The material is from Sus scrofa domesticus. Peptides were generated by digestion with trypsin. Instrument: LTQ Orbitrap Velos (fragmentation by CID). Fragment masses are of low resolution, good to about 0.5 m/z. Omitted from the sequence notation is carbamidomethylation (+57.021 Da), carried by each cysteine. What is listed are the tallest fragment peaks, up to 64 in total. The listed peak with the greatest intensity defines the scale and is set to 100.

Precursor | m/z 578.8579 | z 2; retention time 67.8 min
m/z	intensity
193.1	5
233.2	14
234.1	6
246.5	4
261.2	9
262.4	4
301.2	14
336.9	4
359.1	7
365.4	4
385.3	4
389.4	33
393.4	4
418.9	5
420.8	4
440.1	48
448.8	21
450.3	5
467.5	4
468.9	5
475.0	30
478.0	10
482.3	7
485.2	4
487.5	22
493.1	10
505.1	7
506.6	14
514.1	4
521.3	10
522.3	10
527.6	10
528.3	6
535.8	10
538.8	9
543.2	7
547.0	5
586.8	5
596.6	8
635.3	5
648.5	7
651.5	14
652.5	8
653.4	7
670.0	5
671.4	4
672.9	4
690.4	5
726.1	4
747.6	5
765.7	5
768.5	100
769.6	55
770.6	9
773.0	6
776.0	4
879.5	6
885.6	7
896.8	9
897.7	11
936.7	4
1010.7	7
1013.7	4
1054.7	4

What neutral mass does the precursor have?
1155.701 Da, where the mass equals 2 times (m/z − 1.00728).

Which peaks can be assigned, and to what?
a2 (233.2), y2 (246.5), b2 (261.2), b3 (389.4), y8^2 (448.8), y4 (487.5), y7 (768.5), y7 M+1 (769.6), y8 (896.8), b9 (1010.7)

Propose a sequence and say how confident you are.
* LFQPLAQLVK	confident, 99%

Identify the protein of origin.
DUF4550 domain-containing protein (A0A4X1U3M7), residues 775 to 784 (shared; other genes: 15).

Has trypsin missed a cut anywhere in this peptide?
None.

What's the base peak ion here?
Ion: y7. m/z: 768.5. Corresponds to the last 7 residues (PLAQLVK), charge 1+.

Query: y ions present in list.
y2, y4, y7 and y8.